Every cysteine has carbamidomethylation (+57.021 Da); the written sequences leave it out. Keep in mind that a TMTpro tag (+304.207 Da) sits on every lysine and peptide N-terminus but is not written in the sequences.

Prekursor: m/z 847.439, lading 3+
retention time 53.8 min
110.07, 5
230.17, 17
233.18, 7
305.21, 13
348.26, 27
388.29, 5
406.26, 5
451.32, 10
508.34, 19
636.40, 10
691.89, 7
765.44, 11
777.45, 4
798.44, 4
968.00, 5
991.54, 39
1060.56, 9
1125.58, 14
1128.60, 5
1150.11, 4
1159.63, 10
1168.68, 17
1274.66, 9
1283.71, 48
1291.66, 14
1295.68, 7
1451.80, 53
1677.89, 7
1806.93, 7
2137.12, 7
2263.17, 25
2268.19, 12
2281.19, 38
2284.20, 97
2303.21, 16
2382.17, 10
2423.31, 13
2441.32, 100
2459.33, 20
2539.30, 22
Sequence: TSGAKDDVS(+79.97)PEEQGK (confidence 99%)
PTMs: phosphorylation on S9
Chemical formula: C86[13C]21H178N21[15N]6O40P
Calculated monoisotopic mass: 2539.2989 Da
Bonds covered: 9 of 14
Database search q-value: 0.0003
Stretches of unproven order: S2-D6, P10-E11
Fragment ions: 1451.80 b9-H3PO4; 1283.71 b7; 991.54 y6; 508.34 y2; 1168.68 b6; 305.21 intact tag; 765.44 y4; 1159.63 y8-H3PO4; 451.32 y1; 636.40 y3; 1274.66 y9-H3PO4; 1060.56 y7-H3PO4; 1677.89 b11-H3PO4; 1806.93 b12-H3PO4; 691.89 b8²⁺; 406.26 b1; 968.00 b13-H3PO4²⁺

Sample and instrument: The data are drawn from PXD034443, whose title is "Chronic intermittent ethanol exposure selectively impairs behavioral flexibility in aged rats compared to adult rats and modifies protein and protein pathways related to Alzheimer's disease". Taxon: Rattus norvegicus. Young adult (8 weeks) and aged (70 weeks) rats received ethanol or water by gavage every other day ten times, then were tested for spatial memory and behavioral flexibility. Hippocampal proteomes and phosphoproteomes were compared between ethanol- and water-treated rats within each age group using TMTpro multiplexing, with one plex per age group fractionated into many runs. Sample details: material: hippocampus; time: aged (70 weeks old at start); extract: phosphopeptide enrichment; tmt mix: ethanol gavage and water gavage rats; fraction: 5. The proteins underwent trypsin digestion. Instrument: Q Exactive HF.